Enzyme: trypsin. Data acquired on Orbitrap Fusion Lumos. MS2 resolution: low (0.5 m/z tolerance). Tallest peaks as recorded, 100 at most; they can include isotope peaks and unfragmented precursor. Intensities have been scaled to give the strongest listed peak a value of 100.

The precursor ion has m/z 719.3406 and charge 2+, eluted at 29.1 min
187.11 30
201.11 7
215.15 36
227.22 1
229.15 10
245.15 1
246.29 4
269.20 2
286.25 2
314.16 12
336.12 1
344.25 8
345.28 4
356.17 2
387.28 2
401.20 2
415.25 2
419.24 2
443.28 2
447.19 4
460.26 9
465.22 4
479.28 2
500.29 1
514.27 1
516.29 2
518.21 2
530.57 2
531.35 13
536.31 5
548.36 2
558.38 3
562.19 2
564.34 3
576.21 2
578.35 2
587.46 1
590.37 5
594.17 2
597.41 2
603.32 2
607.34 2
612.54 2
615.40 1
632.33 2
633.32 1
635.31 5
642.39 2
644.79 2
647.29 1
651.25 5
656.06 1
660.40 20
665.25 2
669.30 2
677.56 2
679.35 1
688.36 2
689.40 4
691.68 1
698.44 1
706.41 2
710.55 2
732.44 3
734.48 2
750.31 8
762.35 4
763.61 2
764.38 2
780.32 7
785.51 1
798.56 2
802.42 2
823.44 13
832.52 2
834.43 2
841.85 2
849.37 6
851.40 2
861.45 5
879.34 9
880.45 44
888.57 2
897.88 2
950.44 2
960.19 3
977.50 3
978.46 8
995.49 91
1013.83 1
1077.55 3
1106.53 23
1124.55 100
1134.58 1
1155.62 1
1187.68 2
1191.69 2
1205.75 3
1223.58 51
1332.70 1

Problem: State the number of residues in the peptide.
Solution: It has 13 residues.

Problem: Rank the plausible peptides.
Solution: DVVEDGYEADVVK (very strong, 99%)

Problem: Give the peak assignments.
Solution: 246.29 y2 | 345.28 y3 | 460.26 y4 | 531.35 y5 | 660.40 y6 | 823.44 y7 | 880.45 y8 | 995.49 y9 | 1124.55 y10 | 1223.58 y11 | 215.15 b2 | 314.16 b3 | 558.38 b5 | 229.15 y2-NH3 | 642.39 y6-H2O | 977.50 y9-H2O | 1106.53 y10-H2O | 187.11 a2 | 415.25 a4 | 750.31 a7 | 879.34 a8 | 710.55 parent-H2O^2

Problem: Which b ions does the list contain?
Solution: b2, b3 and b5.